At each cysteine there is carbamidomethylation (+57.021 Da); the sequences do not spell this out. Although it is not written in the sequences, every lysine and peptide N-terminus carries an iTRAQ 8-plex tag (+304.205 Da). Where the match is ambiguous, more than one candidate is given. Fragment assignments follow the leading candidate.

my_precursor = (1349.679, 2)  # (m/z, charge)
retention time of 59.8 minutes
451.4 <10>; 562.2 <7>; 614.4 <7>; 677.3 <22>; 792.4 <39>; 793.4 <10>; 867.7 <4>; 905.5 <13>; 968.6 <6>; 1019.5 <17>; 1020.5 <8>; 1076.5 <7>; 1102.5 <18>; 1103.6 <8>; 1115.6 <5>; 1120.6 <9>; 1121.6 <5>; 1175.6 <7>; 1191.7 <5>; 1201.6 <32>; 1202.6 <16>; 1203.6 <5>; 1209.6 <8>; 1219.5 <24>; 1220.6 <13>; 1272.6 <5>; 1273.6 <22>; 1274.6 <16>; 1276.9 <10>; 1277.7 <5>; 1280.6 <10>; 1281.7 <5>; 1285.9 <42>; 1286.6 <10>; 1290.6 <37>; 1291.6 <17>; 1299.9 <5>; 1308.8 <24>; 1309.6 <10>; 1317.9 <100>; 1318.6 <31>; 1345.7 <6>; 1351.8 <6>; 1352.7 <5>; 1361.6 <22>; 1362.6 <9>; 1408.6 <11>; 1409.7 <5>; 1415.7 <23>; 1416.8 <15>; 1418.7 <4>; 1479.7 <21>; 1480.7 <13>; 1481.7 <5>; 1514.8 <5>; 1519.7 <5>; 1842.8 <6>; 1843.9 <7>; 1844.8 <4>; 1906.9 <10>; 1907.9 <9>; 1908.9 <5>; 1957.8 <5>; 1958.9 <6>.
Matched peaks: 451.4 [y1]; 614.4 [y2]; 1280.6 [y8]; 1408.6 [y10]; 1479.7 [y11]; 1906.9 [y15]; 562.2 [b3]; 677.3 [b4]; 792.4 [b5]; 905.5 [b6]; 1019.5 [b7]; 1120.6 [b8]; 1219.5 [b9]; 1290.6 [b10]; 1361.6 [b11]; 1418.7 [b12]; 1519.7 [b13]; 1102.5 [b8-H2O]; 1201.6 [b9-H2O]; 1272.6 [b10-H2O]; 1273.6 [b10-NH3]; 1191.7 [a9]; 793.4 [b5 isotope]; 1020.5 [b7 isotope]; 1103.6 [b8-H2O isotope]; 1121.6 [b8 isotope]; 1220.6 [b9 isotope]; 1274.6 [b10-NH3 isotope]; 1281.7 [y8 isotope]; 1291.6 [b10 isotope]; 1362.6 [b11 isotope]; 1409.7 [y10 isotope]; 1480.7 [y11 isotope]; 1907.9 [y15 isotope]
Interpretation: GAEDDLNTVAAGTM[Oxidation]TGM[Oxidation]LYK
Est. probability: 0.99
Other candidates: none in contention
PTMs: oxidation on M14 and oxidation on M17
Formula: C100[13C]14H188N28[15N]2O40S2
Share of listed intensity explained: 54%
Cleavages seen: 13 of 19
Observed mass: 2697.343 Da
Residues the ladder does not order: G1-E3, M14-L18

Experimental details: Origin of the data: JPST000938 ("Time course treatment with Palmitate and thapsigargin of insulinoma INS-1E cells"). The material is from Rattus rattus. Conditions of this sample: material: INS-1E insulinoma cells; strain: INS-1E. The peptides come from proteins digested with trypsin. Fragment spectra were generated by CID and measured on LTQ Orbitrap Velos. The fragment scans are low resolution (about ±0.5 m/z).